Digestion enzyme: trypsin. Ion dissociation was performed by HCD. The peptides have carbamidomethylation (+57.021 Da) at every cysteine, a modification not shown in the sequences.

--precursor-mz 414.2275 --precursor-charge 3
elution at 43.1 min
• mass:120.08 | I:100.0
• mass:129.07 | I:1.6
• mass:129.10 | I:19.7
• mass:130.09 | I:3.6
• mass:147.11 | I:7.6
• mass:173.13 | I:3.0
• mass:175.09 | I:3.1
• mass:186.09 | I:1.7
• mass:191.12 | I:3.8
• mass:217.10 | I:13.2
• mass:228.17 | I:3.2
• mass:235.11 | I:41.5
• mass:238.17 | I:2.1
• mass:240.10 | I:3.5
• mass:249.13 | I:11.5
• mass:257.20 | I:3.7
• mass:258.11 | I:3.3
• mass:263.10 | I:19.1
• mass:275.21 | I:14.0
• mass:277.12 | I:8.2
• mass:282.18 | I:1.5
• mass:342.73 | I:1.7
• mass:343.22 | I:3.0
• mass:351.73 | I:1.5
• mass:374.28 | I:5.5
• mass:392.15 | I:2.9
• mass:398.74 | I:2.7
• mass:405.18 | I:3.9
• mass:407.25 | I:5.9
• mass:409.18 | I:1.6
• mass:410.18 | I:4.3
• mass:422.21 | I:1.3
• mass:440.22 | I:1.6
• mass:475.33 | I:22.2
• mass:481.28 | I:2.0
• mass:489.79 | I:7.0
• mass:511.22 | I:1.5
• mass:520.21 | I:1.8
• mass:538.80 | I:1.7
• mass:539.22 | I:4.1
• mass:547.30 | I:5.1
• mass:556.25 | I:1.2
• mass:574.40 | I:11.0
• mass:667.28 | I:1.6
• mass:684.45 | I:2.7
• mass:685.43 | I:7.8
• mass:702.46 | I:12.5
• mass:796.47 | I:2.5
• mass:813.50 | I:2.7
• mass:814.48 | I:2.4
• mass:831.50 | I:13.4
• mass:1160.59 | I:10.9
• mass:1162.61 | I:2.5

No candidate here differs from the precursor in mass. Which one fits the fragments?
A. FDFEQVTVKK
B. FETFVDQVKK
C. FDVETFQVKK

A - FDFEQVTVKK. Totals of matched b and y ions: 15 for A, 5 for B and 6 for C.

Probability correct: 99%
Assignments: 147.11 [y1+] | 275.21 [y2+] | 374.28 [y3+] | 475.33 [y4+] | 238.17 [y4++] | 574.40 [y5+] | 702.46 [y6+] | 351.73 [y6++] | 831.50 [y7+] | 489.79 [y8++] | 547.30 [y9++] | 263.10 [b2+] | 410.18 [b3+] | 539.22 [b4+] | 667.28 [b5+] | 129.10 [y1-H2O+] | 130.09 [y1-NH3+] | 257.20 [y2-H2O+] | 685.43 [y6-NH3+] | 342.73 [y6-H2O++] | 343.22 [y6-NH3++] | 813.50 [y7-H2O+] | 407.25 [y7-H2O++] | 481.28 [y8-NH3++] | 235.11 [a2+] | 511.22 [a4+] | 228.17 [VK internal] | 240.10 [EQ-H2O internal] | 249.13 [FE-CO internal] | 258.11 [EQ internal] | 277.12 [FE internal] | 392.15 [DFE internal] | 405.18 [FEQ internal] | 520.21 [DFEQ internal] | 120.08 [imm. F]